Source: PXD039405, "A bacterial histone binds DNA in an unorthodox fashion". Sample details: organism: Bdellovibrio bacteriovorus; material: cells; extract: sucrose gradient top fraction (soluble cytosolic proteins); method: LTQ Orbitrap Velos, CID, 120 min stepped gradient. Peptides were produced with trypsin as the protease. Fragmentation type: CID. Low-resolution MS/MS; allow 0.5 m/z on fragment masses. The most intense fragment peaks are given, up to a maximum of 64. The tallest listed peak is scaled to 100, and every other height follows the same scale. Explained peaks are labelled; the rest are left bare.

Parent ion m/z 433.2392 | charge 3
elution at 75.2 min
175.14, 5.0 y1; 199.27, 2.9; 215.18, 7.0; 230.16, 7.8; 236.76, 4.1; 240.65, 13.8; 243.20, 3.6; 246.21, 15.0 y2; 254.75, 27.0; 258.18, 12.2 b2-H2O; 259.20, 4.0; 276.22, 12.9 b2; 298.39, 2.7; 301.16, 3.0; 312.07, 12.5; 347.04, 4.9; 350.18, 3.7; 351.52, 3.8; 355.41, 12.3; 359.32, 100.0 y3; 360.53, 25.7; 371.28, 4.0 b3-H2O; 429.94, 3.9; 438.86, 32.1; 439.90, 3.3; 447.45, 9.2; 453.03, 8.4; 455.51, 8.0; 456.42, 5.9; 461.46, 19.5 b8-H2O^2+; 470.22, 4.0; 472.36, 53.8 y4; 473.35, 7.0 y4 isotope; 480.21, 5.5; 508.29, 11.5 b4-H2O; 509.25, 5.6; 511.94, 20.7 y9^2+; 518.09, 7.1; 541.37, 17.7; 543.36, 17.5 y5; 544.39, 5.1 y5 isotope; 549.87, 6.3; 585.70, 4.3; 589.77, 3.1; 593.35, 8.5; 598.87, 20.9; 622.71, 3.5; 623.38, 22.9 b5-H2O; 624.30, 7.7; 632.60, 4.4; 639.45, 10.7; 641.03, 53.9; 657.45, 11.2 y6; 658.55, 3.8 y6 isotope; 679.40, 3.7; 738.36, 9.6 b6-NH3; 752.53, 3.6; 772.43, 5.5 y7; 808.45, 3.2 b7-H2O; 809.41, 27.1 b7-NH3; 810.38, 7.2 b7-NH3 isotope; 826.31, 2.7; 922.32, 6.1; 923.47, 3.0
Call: QFIHDNALLAR, probability 99%
Calculated mass: 1296.6939 Da | Bonds covered: 8 of 10 | Taxon: Bdellovibrio bacteriovorus | Observed mass: 1296.696 Da | Residues whose order the peaks leave open: Q1-F2, I3-H4